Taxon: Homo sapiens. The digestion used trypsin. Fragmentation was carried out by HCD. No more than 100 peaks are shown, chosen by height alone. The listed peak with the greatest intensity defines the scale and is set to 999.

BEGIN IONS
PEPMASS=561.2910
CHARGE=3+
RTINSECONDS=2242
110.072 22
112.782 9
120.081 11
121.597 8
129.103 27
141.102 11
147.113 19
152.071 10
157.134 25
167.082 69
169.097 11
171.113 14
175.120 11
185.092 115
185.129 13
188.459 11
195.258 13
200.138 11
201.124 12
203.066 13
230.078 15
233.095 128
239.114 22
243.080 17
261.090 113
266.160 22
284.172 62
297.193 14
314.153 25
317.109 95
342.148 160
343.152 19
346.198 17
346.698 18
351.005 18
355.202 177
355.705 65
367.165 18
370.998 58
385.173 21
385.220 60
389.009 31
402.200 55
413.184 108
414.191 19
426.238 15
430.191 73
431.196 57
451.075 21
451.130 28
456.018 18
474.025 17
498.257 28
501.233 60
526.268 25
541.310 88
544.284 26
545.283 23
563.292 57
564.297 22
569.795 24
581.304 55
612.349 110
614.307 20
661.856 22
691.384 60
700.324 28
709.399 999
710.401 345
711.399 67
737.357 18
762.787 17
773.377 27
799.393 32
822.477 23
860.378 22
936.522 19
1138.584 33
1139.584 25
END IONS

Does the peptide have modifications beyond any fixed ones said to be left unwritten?
No, there is none to report.

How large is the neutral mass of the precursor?
By the relation M = (m/z − 1.00728) × 3, M is 1680.851 Da.

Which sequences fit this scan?
EMVALSDNIPAGVTHK (confidence 0.99)

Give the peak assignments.
110.072  imm(H)
129.103  y1-H2O
141.102  int. PA-CO
147.113  y1
157.134  int. AL-CO
169.097  int. PA
171.113  int. VA
185.129  int. AL
201.124  int. LS
203.066  int. SD
230.078  int. DN
233.095  a2
239.114  int. TH
243.080  b2-H2O
261.090  b2
266.160  y2-H2O
284.172  y2
317.109  int. SDN
342.148  b3-H2O
343.152  b3-H2O iso1
346.198  y7-H2O(2+)
355.202  y7(2+)
355.705  y7(2+) iso1
385.220  y3
413.184  b4-H2O
414.191  b4-H2O iso1
426.238  int. PAGVT
430.191  int. LSDN
526.268  b5-H2O
541.310  y5
544.284  b5
563.292  int. PAGVTH
564.297  int. PAGVTH iso1
569.795  y11(2+)
612.349  y6
661.856  y13(2+)
691.384  y7-H2O
709.399  y7
710.401  y7 iso1
711.399  y7 iso2
822.477  y8
860.378  b8
936.522  y9
1138.584  y11
1139.584  y11 iso1

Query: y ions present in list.
y1, y2, y3, y5, y6, y7, y8, y9, y11 and y13.

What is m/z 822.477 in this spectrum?
The peak at m/z 822.477 is the ion y8, which here means the last 8 residues (IPAGVTHK), charge 1+.